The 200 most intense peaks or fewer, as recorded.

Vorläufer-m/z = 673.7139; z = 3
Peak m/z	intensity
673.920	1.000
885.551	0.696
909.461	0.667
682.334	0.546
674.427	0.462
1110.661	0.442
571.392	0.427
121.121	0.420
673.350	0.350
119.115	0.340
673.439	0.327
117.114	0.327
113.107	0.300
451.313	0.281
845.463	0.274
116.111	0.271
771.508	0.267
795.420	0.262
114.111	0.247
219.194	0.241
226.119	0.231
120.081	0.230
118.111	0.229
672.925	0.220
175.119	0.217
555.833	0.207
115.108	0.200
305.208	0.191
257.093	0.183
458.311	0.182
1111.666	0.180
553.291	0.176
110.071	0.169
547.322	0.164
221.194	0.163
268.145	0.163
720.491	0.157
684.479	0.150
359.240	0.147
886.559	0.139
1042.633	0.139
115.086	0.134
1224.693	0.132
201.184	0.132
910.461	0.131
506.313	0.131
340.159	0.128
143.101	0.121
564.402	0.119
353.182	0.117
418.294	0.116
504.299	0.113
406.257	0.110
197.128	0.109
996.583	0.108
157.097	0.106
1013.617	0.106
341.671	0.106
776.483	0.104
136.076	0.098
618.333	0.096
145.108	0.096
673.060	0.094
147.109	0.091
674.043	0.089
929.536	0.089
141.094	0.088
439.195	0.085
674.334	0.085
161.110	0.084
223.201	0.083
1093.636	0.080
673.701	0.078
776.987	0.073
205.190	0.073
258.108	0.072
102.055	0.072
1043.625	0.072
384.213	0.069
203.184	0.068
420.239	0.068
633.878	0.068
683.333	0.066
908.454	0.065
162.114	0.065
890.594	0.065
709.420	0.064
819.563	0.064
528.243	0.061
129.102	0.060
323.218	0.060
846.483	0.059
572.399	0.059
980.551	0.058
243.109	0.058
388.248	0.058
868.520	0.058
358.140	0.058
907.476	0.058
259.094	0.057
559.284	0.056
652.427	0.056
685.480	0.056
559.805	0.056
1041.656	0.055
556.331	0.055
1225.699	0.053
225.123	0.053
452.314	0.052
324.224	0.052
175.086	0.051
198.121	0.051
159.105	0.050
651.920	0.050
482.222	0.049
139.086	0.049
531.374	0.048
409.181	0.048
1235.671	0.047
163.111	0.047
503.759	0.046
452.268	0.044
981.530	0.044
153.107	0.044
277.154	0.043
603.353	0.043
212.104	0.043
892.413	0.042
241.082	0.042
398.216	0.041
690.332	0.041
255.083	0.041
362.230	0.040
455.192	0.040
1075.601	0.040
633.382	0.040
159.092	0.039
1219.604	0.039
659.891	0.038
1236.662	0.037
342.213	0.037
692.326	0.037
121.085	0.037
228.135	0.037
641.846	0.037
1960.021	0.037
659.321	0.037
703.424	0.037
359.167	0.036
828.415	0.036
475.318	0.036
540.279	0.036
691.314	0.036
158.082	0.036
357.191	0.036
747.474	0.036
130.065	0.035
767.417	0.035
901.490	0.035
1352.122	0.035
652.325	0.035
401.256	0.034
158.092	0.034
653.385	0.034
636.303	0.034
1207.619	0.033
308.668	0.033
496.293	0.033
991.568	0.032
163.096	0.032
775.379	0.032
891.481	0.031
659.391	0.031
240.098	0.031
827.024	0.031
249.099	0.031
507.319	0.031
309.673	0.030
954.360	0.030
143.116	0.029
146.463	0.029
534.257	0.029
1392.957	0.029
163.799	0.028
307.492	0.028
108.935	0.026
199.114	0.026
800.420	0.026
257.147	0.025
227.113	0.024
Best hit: [iTRAQ8plex]-TM[Oxidation]EINPQNSIIVALR (prob. 99%)
Elemental formula: C80[13C]7H151N24[15N]O27S
Precursor mass error: +3.0 ppm
Explained intensity: 45%
Backbone bonds with an ion: 13 of 14
Taxon: Phaeodactylum tricornutum
Observed mass: 2018.120 Da
Fragment annotation:
ion	m/z
imm. E	102.055
tag reporter	113.107
tag reporter	114.111
tag reporter	115.108
tag reporter	116.111
tag reporter	117.114
tag reporter	118.111
tag reporter	119.115
tag reporter	121.121
y1-NH3	158.092
y1	175.119
NP internal	212.104
PQ internal	226.119
IN internal	228.135
QN internal	243.109
NPQ internal	340.159
y3-NH3	342.213
y3	359.240
b1	406.257
y4	458.311
PQNSI internal	540.279
y10-NH3++	547.322
b2	553.291
y10++	555.833
y10++ 13C	556.331
y5	571.392
y5 13C	572.399
b3	682.334
b3 13C	683.333
y6	684.479
y6 13C	685.480
y7	771.508
b4	795.420
b5-CH4SO	845.463
y8-NH3	868.520
y8	885.551
y8 13C	886.559
b5	909.461
b5 13C	910.461
y9-NH3	996.583
y9	1013.617
y10-NH3	1093.636
y10	1110.661
y10 13C	1111.666
y11	1224.693
y11 13C	1225.699

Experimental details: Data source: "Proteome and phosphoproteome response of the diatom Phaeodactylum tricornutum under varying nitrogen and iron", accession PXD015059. Source organism: Phaeodactylum tricornutum. The sample: material: cells. The digestion used trypsin. Measurements were performed with LTQ Orbitrap Velos as the instrument.